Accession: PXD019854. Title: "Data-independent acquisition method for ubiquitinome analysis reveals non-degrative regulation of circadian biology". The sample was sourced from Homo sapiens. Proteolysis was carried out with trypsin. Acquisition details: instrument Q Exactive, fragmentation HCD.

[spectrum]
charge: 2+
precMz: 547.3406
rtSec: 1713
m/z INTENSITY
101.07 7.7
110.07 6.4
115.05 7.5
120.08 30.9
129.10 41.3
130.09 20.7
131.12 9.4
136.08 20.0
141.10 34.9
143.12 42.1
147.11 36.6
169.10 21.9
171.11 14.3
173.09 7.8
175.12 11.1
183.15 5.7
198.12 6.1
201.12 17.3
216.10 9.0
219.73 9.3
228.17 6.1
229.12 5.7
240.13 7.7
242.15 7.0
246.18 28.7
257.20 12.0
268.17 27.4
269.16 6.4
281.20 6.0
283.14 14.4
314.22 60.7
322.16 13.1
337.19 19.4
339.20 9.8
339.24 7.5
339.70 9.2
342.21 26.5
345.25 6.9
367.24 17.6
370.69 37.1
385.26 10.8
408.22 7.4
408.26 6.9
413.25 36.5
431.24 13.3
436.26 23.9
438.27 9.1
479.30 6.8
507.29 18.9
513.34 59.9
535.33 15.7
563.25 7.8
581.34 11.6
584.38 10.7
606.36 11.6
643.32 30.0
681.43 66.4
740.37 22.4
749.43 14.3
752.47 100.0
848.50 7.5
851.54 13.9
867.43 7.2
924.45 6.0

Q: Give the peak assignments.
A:
ion	m/z
y(1)-H2O	129.10
y(1)-NH3	130.09
int. AP-CO	141.10
int. VA-CO	143.12
y(1)	147.11
int. AP	169.10
int. VA	171.11
y(2)-H2O	228.17
int. APA	240.13
y(2)	246.18
int. VAP	268.17
a(2)	314.22
int. APAP	337.19
int. VAPA	339.20
b(6)++	339.70
b(2)	342.21
y(3)	345.25
int. PAVV	367.24
a(3)	385.26
b(3)	413.25
int. PAPAV	436.26
y(5)	513.34
int. PAPAVV	535.33
b(5)	581.34
y(6)	584.38
y(7)	681.43
b(7)	749.43
y(8)	752.47
b(8)	848.50
y(9)	851.54

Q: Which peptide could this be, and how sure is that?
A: K[GG]VAPAPAVVK (prob. 0.99)

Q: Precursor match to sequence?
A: Error in ppm: +1.0 (calculated m/z 547.3400).

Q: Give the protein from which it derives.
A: Large ribosomal subunit protein eL8 (RPL7A, P62424), residues 11 to 20.

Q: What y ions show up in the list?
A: y1, y2, y3, y5, y6, y7, y8 and y9.

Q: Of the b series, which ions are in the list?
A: b2, b3, b5, b6, b7 and b8.